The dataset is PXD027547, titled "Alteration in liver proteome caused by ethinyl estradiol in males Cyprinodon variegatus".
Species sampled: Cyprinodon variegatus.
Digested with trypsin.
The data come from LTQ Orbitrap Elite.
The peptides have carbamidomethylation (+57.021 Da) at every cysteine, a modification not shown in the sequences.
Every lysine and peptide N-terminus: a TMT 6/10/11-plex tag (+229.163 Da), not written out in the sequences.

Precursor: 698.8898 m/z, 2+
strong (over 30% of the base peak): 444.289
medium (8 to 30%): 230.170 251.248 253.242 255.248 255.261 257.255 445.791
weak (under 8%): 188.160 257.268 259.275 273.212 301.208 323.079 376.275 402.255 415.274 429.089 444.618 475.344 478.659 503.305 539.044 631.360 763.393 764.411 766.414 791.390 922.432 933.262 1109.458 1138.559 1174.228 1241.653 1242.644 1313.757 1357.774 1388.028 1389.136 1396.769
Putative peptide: ATTQCMVK (probable)
Modified residues: only the fixed ones; Monoisotopic mass: 1395.7620 Da; Error: +2.2 ppm; Explained intensity: 19%; Bond coverage: 7 of 7; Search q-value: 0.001; Source protein: Complement C8 alpha chain (A0A3Q2E5N9); Position in protein: 97-104; Organism: Cyprinodon variegatus; Neutral mass: 1395.765 Da
Explained peaks:
| m/z | ion |
|---|---|
| 376.275 | y1 |
| 475.344 | y2 |
| 766.414 | y4 |
| 301.208 | b1 |
| 402.255 | b2 |
| 503.305 | b3 |
| 631.360 | b4 |
| 791.390 | b5 |
| 922.432 | b6 |
| 273.212 | a1 |
| 763.393 | a5 |
| 1396.769 | prec |
| 230.170 | cleaved tag |